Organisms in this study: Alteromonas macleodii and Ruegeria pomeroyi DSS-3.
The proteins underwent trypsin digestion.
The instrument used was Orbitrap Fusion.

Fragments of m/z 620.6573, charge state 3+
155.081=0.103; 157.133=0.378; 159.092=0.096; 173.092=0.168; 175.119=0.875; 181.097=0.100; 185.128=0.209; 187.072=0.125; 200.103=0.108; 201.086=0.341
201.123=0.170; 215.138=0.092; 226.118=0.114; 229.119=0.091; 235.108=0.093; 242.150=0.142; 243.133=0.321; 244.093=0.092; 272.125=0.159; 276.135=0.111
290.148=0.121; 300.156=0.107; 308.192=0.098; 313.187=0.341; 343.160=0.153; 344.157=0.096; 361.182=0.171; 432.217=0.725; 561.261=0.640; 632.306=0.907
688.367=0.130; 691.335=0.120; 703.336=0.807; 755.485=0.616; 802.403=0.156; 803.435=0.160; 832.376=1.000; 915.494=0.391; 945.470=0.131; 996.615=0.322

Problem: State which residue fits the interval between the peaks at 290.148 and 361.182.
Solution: They sit 71.034 apart, and that matches alanine (A) (residue mass 71.037).

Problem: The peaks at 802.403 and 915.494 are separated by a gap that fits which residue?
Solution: The step is 113.091; leucine or isoleucine (L/I) has residue mass 113.084 and matches it.

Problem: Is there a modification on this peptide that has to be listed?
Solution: No, none to report.

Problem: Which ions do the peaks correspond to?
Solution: 175.119 (y1); 290.148 (y2); 361.182 (y3); 181.097 (y3^2); 432.217 (y4); 561.261 (y5); 632.306 (y6); 703.336 (y7); 832.376 (y8); 945.470 (y9); 185.128 (b2); 313.187 (b3); 802.403 (b8); 915.494 (b9); 344.157 (y3-17); 272.125 (y5-18^2); 157.133 (a2); 173.092 (internal-EA-28); 187.072 (internal-AD); 201.086 (internal-EA); 215.138 (internal-LE-28); 242.150 (internal-LQ); 243.133 (internal-LE); 276.135 (internal-FAG); 343.160 (internal-QVD)

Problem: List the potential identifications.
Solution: ALQVDFAGLLEAAEAADR (confidence 90%)

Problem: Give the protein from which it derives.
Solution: DNA binding protein, putative (SPO0141, Q5LWU4, Ruegeria pomeroyi), residues 62 to 79.